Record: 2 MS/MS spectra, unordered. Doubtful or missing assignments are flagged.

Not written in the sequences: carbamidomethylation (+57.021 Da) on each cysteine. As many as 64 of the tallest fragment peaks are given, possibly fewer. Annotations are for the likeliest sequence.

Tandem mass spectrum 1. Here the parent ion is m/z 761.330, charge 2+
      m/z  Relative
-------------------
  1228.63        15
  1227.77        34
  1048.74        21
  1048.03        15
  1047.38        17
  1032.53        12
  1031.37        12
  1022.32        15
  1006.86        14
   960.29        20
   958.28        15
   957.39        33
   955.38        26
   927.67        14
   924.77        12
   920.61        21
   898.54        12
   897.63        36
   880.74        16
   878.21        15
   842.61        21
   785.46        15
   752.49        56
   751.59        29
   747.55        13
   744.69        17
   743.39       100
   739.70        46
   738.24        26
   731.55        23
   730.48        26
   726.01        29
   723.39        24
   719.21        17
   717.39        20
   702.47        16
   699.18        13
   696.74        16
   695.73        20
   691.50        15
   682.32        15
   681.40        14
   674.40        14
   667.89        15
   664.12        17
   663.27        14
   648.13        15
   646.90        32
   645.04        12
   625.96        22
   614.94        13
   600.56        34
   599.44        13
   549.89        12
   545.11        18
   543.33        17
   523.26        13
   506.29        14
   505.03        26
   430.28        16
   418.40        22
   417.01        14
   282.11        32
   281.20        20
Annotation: -
Match: no reliable match

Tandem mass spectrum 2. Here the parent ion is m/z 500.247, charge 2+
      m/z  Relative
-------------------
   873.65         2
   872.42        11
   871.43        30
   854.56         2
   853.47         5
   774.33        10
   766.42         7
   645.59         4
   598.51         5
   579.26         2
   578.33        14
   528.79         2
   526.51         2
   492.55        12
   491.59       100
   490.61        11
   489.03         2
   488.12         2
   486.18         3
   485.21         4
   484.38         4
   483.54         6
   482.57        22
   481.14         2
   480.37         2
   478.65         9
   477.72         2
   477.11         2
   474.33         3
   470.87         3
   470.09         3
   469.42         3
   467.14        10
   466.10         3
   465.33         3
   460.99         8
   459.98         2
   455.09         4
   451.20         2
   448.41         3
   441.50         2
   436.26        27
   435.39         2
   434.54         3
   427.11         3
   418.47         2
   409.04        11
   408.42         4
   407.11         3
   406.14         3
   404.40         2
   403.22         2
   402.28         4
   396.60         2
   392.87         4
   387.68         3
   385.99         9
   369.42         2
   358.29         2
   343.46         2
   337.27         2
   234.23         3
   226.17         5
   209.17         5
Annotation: -
Match: unknown

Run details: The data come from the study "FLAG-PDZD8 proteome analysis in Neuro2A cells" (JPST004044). In terms of species, the sample is from Mus musculus. The study identifies proteins that associate with PDZD8 in mouse neuroblastoma Neuro2A cells. FLAG-PDZD8 complexes were immunopurified from cells stably expressing FLAG-PDZD8 or a control vector, and peptides found in the control were subtracted to define PDZD8 interactors. The sample was digested using trypsin. Source instrument: LTQ Orbitrap. Fragments were measured at unit resolution, so match them within 0.5 m/z.